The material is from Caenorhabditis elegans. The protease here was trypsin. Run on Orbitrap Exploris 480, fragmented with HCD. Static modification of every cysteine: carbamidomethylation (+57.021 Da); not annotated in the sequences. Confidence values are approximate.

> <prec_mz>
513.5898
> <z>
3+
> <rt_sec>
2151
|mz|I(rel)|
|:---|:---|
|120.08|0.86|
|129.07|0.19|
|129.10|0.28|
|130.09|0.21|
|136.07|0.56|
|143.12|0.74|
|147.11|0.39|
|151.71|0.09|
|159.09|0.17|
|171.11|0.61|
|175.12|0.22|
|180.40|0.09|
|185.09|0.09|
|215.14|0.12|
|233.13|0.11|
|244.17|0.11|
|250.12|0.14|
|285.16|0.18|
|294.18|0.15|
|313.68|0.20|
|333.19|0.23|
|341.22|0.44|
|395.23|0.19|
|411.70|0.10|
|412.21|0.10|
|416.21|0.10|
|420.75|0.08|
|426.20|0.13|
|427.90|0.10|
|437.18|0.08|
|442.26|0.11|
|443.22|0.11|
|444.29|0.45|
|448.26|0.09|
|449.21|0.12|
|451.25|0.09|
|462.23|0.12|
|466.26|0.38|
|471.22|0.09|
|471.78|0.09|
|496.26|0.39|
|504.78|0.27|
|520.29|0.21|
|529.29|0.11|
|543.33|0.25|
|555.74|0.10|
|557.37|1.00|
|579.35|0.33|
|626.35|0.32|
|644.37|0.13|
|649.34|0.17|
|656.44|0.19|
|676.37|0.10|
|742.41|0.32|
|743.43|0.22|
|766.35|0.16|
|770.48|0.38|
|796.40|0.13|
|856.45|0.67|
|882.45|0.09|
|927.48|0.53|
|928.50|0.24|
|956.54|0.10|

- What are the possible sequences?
  M[Oxidation]LFKDDFPSTPPK
Conf.: very high, 99%

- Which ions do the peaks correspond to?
  120.08 (immonium F) | 171.11 (y3++) | 341.22 (y3) | 147.11 (y1) | 626.35 (y6) | 129.10 (y1-H2O) | 130.09 (y1-NH3) | 313.68 (y6++) | 766.35 (b6) | 442.26 (y4) | 233.13 (a2) | 244.17 (y2) | 529.29 (y5)

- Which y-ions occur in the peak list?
  y1, y2, y3, y4, y5 and y6.

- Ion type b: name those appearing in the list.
  b6.

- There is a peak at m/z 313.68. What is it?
  The ion observed at m/z 313.68 is y6++. It represents the last 6 residues (PSTPPK), charge 2+.